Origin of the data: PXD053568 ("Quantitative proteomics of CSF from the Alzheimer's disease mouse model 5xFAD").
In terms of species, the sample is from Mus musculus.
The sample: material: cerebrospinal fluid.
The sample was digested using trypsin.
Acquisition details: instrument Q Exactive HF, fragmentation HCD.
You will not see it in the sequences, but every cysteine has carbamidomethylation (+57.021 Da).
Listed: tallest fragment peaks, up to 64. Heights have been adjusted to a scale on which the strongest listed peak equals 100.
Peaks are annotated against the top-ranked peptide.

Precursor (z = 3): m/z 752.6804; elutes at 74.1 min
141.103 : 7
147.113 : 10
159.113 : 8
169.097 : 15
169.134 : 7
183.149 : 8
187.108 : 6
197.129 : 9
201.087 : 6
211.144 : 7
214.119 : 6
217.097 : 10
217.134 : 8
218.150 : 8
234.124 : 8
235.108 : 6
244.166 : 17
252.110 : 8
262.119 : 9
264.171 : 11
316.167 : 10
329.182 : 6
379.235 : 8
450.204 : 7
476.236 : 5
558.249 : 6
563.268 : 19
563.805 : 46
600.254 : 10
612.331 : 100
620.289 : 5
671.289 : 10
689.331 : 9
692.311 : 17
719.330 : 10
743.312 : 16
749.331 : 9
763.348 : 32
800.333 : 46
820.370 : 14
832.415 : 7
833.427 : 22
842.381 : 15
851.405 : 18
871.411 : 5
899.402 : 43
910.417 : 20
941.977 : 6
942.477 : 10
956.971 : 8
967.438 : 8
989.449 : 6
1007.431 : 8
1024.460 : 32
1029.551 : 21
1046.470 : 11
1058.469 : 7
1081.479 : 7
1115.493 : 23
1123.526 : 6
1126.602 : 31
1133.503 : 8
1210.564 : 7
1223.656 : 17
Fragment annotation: none
What it could be: no confident match
Measured neutral mass: 2255.019 Da